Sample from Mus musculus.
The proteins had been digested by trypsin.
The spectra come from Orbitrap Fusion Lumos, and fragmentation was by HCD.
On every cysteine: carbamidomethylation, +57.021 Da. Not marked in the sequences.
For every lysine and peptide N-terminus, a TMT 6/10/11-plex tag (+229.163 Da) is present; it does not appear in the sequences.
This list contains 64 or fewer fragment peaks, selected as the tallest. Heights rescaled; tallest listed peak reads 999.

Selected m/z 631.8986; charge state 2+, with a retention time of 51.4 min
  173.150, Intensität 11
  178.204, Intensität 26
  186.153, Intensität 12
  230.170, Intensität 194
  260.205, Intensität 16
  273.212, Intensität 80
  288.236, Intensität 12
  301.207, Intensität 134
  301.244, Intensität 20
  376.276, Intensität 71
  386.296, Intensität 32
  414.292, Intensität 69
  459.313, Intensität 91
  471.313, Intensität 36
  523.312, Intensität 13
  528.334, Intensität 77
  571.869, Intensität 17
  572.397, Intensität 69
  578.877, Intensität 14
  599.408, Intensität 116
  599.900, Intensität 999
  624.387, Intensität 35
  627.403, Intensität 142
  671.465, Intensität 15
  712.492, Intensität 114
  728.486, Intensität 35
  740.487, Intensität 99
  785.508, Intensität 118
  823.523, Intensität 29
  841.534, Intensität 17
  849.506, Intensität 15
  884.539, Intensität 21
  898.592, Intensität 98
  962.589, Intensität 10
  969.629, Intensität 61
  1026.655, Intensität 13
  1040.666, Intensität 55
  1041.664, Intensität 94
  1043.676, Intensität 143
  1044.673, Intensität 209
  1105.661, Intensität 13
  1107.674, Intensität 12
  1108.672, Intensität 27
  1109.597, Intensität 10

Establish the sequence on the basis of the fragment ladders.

From precursor m/z 631.8986 and charge 2+, the neutral mass comes to 1261.783 Da.

We read the y series from the C-terminus, starting from water plus a proton (19.018):
y1 376.276: +357.258 = K(+229.16)
y2 523.312: +147.036 = M(+15.99)
y(n) 849.506: +326.194 = an unresolved gap
y(n) 962.589: +113.083 = L/I
Last y ion to whole peptide (MH+): 300.20 = A with the terminal +229.16

b series, read from the N-terminus, beginning at a proton (1.007):
b1 301.207: +300.200 = A with the terminal +229.16
b2 414.292: +113.085 = L/I
b3 471.313: +57.021 = G
b4 528.334: +57.021 = G
b5 627.403: +99.069 = V
b6 740.487: +113.084 = L/I
Delta (MH+ - H2O - last b): 504.29 = a gap, perhaps K(+229.16) + M(+15.99)

For the matched peptide, ALGGVIM(ox)K, the calculated mass is 1261.783 Da. The masses do not tell L from I, so that choice is not read from the ladders.

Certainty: firm
Labelled peaks: tag ion = 230.170 | a1 = 273.212 | b1 = 301.207 | y1 = 376.276 | a2 = 386.296 | b2 = 414.292 | y2-CH4SO = 459.313 | b3 = 471.313 | y2 = 523.312 | b4 = 528.334 | y3-CH4SO = 572.397 | a5 = 599.408 | parent-CH4SO^2+ = 599.900 | b5 = 627.403 | y4-CH4SO = 671.465 | a6 = 712.492 | y5-CH4SO = 728.486 | b6 = 740.487 | y6-CH4SO = 785.508 | b7-CH4SO = 823.523 | y6 = 849.506 | y7-CH4SO = 898.592 | y7 = 962.589